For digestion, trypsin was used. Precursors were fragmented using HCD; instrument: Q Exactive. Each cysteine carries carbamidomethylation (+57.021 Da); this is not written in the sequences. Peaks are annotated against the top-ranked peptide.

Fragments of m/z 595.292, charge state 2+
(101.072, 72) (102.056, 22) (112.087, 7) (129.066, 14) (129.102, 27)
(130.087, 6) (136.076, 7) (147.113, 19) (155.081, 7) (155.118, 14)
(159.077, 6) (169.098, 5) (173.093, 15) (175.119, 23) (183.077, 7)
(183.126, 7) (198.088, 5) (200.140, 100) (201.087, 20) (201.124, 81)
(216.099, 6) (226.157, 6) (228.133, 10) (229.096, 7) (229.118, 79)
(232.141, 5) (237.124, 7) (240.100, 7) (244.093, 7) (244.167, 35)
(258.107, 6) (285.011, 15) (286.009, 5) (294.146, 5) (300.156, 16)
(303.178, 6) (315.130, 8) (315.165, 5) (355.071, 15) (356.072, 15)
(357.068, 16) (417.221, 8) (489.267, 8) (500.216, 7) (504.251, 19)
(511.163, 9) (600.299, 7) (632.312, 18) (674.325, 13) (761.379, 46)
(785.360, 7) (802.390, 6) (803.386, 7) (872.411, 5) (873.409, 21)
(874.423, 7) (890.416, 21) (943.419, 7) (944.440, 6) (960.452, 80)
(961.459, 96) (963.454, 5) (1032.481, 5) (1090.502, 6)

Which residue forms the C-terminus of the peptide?
K = lysine.

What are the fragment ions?
961.46,y10
201.12,a2
229.12,b2
101.07,imm Q
761.38,y8
244.17,y2
129.10,y1-H2O
102.06,imm E
890.42,y9
147.11,y1
300.16,b3
489.27,y5
600.30,y6-NH3
240.10,int. AEG-H2O
130.09,y1-NH3
258.11,int. AEG
226.16,y2-H2O
944.44,y10-NH3
1090.50,y11
872.41,y9-H2O

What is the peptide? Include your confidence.
VEAEGSQSGTPK (confidence 90%)

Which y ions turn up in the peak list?
y1, y2, y5, y8, y9, y10 and y11.

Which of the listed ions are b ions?
b2 and b3.

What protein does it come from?
Peptidyl-prolyl cis-trans isomerase (D9Q98_008189, A0A9D4TGA7), residues 173 to 184.

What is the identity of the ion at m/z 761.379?
Ion: y8. m/z: 761.379. Corresponds to the last 8 residues (GSQSGTPK), charge 1+.